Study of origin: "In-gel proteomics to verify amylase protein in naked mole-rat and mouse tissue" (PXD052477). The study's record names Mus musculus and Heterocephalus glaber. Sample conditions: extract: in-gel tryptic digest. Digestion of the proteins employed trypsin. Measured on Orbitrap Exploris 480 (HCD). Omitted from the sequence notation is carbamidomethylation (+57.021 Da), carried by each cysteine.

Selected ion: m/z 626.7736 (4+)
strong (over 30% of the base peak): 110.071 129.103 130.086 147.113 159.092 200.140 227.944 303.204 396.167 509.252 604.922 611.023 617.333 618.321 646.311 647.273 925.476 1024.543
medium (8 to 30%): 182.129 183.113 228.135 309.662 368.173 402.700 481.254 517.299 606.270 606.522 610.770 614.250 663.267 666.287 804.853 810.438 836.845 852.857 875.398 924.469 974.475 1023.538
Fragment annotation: 147.113 is y1, 303.204 is y3, 517.299 is y5, 606.270 is y11²⁺, 836.845 is y16²⁺, 396.167 is b3, 509.252 is b4, 646.311 is b5, 647.273 is b11²⁺, 614.250 is b16³⁺, 663.267 is b17³⁺, 129.103 is y1-H2O, 130.086 is y1-NH3, 804.853 is y16-CH4SO²⁺, 368.173 is a3, 481.254 is a4, 610.770 is precursor-CH4SO⁴⁺, 110.071 is Imm-H, 159.092 is Imm-W, 611.023 is precursor-CH4SO⁴⁺ M+1
Suggested sequence: [-17.0265]-QFHLHWGSSDDHGSEHM[+15.9949]VDGVK
How sure: probable, 90%
Calculated mass: 2503.0611 Da; Precursor mass error: +1.7 ppm; Share of listed intensity explained: 54%; Bond coverage: 9 of 21; Observed mass: 2503.065 Da; Stretches of unproven order: Q1-H3, G7-D11, H12-H16, V18-D19, G20-V21